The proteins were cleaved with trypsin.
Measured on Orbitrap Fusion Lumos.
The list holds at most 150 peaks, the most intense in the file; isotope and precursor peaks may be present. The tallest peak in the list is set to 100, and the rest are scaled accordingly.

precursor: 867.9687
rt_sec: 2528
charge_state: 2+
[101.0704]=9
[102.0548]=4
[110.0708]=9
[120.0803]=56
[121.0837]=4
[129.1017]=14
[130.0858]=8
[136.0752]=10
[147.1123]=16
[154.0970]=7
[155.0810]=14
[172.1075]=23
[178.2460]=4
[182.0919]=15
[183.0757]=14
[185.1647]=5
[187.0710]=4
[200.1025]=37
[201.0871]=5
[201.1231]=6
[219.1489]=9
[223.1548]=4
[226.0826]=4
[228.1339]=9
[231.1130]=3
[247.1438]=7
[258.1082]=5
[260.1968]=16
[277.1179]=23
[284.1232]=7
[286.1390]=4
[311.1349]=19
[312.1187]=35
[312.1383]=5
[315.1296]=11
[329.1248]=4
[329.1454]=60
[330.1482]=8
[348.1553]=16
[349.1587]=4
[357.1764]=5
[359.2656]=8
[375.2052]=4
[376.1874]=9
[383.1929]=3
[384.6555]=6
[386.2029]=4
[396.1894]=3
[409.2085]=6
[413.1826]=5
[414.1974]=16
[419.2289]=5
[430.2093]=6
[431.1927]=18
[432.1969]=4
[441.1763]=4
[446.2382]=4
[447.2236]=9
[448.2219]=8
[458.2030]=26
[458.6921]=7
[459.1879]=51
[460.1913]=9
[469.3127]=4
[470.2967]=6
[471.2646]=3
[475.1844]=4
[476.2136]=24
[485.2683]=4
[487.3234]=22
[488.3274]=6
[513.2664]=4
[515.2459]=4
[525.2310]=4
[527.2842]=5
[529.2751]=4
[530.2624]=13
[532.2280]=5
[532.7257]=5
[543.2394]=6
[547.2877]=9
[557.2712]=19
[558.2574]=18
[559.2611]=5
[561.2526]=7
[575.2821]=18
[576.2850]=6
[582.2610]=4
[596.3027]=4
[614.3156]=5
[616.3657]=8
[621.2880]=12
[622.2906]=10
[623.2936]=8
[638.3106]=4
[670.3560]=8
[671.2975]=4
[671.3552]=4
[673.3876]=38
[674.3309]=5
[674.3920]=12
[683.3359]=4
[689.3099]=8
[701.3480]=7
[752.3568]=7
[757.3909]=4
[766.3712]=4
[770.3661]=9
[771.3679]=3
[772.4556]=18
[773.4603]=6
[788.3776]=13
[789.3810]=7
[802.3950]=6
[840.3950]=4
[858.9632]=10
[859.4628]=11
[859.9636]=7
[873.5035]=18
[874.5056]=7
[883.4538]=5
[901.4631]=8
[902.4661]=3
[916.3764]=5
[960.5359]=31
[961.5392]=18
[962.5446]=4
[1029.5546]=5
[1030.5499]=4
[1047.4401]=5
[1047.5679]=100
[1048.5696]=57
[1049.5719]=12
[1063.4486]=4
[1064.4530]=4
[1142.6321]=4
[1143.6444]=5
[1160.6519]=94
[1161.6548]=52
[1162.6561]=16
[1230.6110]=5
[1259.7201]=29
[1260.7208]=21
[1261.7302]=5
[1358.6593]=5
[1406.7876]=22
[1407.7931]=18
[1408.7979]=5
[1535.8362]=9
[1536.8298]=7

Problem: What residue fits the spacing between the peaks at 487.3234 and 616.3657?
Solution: Taking the difference yields 129.0423, in agreement with glutamate (E), residue mass 129.0426.

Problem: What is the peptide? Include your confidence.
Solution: QAEFVISSTVGEQVIK (firm, 99%)

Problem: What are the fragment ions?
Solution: y10 (1047.57) | y11 (1160.65) | b3 (329.15) | y10 isotope (1048.57) | F immonium (120.08) | y11 isotope (1161.65) | b4-NH3 (459.19) | y6 (673.39) | b2 (200.10) | b3-NH3 (312.12) | y9 (960.54) | y12 (1259.72) | b4-H2O (458.20) | b4 (476.21) | EF internal (277.12) | a2 (172.11) | y13 (1406.79) | y4 (487.32) | y12 isotope (1260.72) | b5-H2O (557.27) | b3-H2O (311.13) | b5-NH3 (558.26) | y13 isotope (1407.79) | y7 (772.46) | y8 (873.50) | y9 isotope (961.54) | b5 (575.28) | y1 (147.11) | y11 2nd isotope (1162.66) | VGEQ internal (414.20) | y2 (260.20) | AEF internal (348.16) | b2-H2O (182.09) | y1-H2O (129.10) | b2-NH3 (183.08) | y6 isotope (674.39) | y10 2nd isotope (1049.57) | parent-H2O 2+ isotope (859.46) | GEQ internal (315.13) | parent-H2O 2+ (858.96) | a1 (101.07) | y14 (1535.84) | FV-CO internal (219.15) | QV internal (228.13) | AEFV internal (447.22) | a5 (547.29) | b4-NH3 isotope (460.19) | EFV internal (376.19) | y1-NH3 (130.09) | a4 (448.22) | b3 isotope (330.15) | b6-H2O (670.36) | y5 (616.37) | y3 (359.27) | y8 isotope (874.51) | y14 isotope (1536.83) | FV internal (247.14) | parent-H2O 2+ 2nd isotope (859.96) | y7 isotope (773.46) | b5 isotope (576.29) | y4-NH3 (470.30) | y4 isotope (488.33) | IS internal (201.12) | y11-H2O isotope (1143.64) | y10-H2O (1029.55) | y12 2nd isotope (1261.73) | EQ internal (258.11) | b5-NH3 isotope (559.26) | AE internal (201.09) | EQV internal (357.18) | b13-H2O (1358.66) | b3-H2O isotope (312.14) | y13 2nd isotope (1408.80) | GE internal (187.07) | y10-H2O isotope (1030.55) | E immonium (102.05) | VGE internal (286.14) | y9 2nd isotope (962.54) | b6-H2O isotope (671.36) | y11-H2O (1142.63) | y4-H2O (469.31) | F immonium isotope (121.08) | AEF internal isotope (349.16) | b7-H2O (757.39)

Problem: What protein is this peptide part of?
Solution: Peptidase (CLI71_03815, A0A2A6EGU5), residues 864 to 879 (shared; other genes: 13).

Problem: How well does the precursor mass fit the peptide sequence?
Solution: The calculated m/z equals 867.9673; accordingly, the error equals +1.7 ppm.

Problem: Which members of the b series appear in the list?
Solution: b2, b3, b4 and b5.

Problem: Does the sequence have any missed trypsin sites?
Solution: None.